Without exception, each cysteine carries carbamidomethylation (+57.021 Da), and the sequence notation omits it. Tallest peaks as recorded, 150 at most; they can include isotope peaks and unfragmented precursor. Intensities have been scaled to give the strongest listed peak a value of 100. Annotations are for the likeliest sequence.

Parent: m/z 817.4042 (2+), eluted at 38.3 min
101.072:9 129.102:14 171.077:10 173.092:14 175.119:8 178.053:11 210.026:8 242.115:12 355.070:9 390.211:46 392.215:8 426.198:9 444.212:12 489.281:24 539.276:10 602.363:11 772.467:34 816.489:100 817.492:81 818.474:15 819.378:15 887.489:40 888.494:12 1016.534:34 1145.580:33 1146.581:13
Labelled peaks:
175.119 → y1
390.211 → y4
489.281 → y5
602.363 → y6
772.467 → y8
887.489 → y9
1016.534 → y10
1145.580 → y11
171.077 → b2-H2O
242.115 → b3-H2O
173.092 → TA internal
101.072 → imm(Q)
888.494 → y9 M+1
1146.581 → y11 M+1
Sequence: STATQEEN(deam)GLLVGGTR [99%]
Mods: deamidation on N8 | Theoretical neutral mass: 1632.7955 Da | Error: -1.0 ppm | Cleavages seen: 8 of 15 | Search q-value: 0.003 | Stretches of unproven order: S1-Q5, G9-L10, G13-T15

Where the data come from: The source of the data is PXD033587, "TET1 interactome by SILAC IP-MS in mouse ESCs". Source organism: Mus musculus. Conditions of this sample: material: embryonic stem cells; silac mix: Tet1 FLAG IP (light) vs empty vector IP (heavy). Protease used: trypsin. Instrument used: LTQ Orbitrap Velos. Fragmentation used: HCD.